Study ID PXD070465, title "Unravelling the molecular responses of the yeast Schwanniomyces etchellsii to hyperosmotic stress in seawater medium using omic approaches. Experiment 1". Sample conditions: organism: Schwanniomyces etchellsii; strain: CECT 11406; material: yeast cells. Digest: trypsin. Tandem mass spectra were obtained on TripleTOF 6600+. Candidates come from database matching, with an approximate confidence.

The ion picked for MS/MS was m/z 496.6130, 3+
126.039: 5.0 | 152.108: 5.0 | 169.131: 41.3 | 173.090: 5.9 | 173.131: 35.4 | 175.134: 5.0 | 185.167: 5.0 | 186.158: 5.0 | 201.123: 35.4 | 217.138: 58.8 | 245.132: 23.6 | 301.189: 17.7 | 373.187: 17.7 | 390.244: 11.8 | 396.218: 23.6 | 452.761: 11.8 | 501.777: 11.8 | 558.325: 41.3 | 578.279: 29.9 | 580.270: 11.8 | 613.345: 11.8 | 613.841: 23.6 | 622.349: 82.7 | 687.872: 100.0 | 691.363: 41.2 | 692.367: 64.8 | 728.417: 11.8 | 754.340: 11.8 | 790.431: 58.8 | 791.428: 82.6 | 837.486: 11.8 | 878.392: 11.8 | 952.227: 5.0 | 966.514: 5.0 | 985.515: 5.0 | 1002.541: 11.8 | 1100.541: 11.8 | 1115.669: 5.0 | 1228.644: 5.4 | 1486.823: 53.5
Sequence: IMQIEQLNKDKK - favoured, 80%; or LMQIEQLNKDKK - outside chance, 10%
Neutral mass: 1486.817 Da
Ions assigned, taking the likeliest candidate: {"217.14": "a2", "245.13": "b2", "373.19": "b3", "501.78": "y8^2", "558.33": "y9^2", "613.35": "y10-H2O^2", "613.84": "y10-NH3^2", "622.35": "y10^2", "687.87": "y11^2", "728.42": "y6-NH3", "985.52": "y8-NH3", "1002.54": "y8"}